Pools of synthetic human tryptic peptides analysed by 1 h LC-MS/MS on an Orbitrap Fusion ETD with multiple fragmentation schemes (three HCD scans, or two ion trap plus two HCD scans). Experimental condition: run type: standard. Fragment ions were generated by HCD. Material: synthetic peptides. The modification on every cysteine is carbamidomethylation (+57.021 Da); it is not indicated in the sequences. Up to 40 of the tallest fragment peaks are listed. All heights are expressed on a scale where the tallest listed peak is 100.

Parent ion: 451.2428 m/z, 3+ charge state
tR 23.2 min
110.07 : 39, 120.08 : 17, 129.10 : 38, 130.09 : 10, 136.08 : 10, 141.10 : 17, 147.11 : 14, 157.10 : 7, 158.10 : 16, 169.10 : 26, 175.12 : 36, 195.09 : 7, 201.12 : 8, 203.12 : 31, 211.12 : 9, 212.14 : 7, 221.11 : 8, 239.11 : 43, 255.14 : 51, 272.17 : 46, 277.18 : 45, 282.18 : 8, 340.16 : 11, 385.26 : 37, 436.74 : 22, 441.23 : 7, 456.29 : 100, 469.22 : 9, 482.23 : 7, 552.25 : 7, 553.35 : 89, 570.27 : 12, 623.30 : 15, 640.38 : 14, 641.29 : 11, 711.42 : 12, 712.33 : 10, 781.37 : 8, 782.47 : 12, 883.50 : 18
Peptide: MVTHTAASPALPR
Reliability: very strong
Chemical formula: C58H98N18O17S | Calculated monoisotopic mass: 1350.7078 Da | Matched intensity: 78% | Observed mass: 1350.707 Da | Stretches of unproven order: M1-H4
Matched peaks: [(456.29, "y4"), (553.35, "y5"), (255.14, "y2-NH3"), (272.17, "y2"), (277.18, "y5(2+)"), (239.11, "TH internal"), (110.07, "Imm-H"), (385.26, "y3"), (175.12, "y1"), (203.12, "a2"), (169.10, "PA internal"), (883.50, "y9"), (141.10, "PA-CO internal"), (623.30, "b6-H2O"), (640.38, "y6"), (711.42, "y7"), (570.27, "b5"), (340.16, "THT internal"), (469.22, "b4"), (211.12, "TH-CO internal"), (201.12, "VT internal"), (282.18, "PAL internal"), (781.37, "b8-H2O"), (221.11, "TH-H2O internal"), (441.23, "a4")]